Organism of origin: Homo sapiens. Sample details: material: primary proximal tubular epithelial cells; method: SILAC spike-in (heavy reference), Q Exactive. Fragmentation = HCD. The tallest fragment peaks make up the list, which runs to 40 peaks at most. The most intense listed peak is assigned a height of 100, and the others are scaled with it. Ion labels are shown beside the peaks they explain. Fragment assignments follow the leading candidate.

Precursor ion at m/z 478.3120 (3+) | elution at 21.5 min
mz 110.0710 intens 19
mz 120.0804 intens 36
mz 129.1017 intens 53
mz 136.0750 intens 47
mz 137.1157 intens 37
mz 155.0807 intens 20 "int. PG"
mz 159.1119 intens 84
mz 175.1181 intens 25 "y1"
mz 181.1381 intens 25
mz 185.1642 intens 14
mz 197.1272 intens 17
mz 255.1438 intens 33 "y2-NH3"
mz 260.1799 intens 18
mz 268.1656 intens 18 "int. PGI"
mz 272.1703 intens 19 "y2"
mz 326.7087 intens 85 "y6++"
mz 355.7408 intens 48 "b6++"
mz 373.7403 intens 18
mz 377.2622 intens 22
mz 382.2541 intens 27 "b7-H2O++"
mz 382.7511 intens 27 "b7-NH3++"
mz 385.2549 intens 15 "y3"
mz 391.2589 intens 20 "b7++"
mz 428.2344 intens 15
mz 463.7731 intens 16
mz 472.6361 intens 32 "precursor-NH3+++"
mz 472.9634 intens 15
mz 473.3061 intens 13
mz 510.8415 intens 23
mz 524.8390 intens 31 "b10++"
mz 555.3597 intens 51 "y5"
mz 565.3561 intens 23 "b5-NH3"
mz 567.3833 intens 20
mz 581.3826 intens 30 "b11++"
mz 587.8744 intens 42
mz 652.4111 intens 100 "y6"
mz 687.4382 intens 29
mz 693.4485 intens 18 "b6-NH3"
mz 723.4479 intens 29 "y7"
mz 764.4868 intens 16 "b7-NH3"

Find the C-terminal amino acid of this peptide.
Residue: arginine (R).

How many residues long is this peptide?
Peptide length = 13 residues.

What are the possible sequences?
RRVGLKAPGIIPR [99%]

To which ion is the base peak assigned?
Assignment for m/z 652.4111: y6, i.e. the last 6 residues (PGIIPR), charge 1+.

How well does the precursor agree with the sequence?
Since the calculated m/z is 478.3123, the error works out to -0.6 ppm.

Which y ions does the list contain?
y1, y2, y3, y5, y6 and y7.

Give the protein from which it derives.
ATP synthase F(1) complex subunit alpha, mitochondrial (ATP5F1A, P25705), residues 170 to 182.